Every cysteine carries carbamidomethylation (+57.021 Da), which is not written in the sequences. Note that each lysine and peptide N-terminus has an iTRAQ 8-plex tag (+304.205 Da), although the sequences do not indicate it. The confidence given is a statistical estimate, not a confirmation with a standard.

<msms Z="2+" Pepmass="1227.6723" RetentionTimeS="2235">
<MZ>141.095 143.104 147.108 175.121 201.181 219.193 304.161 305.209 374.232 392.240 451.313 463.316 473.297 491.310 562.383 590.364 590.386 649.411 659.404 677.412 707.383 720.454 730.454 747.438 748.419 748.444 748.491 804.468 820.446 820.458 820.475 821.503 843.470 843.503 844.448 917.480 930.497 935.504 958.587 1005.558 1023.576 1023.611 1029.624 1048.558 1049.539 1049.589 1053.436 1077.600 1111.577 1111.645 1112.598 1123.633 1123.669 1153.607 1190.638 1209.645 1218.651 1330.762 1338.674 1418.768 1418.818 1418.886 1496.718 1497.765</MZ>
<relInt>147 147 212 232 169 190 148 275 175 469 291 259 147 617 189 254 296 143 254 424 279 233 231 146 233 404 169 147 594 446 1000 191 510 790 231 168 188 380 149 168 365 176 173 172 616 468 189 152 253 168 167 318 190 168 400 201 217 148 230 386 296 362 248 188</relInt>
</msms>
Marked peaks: y1 (175.121), y6 (707.383), y7 (820.475), y8 (935.504), y10 (1153.607), y12 (1338.674), b1 (392.240), b2 (491.310), b3 (590.386), b4 (677.412), b5 (748.444), b7 (958.587), b8 (1029.624), b2-H2O (473.297), b4-H2O (659.404), b5-H2O (730.454), a2 (463.316), a3 (562.383), a5 (720.454), precursor-H2O²⁺ (1218.651)
Shortlist:
* SVVSAPIASGQAFN[Deamidated]IGNYVVR (prob. 90%)
Elemental formula: C103[13C]7H176N29[15N]O33 | Calculated mass: 2453.3221 Da | Mass error: +3.2 ppm | Matched intensity: 35% | Bonds covered: 13 of 20 | Measured neutral mass: 2453.330 Da

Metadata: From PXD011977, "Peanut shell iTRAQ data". The material is from Arachis hypogaea. Recorded for this sample: run type: fraction series; material: shell; extract: high-pH reversed-phase peptide fraction; itraq channels: mixed treatment conditions. Protease used: trypsin. Data acquired on TripleTOF 5600.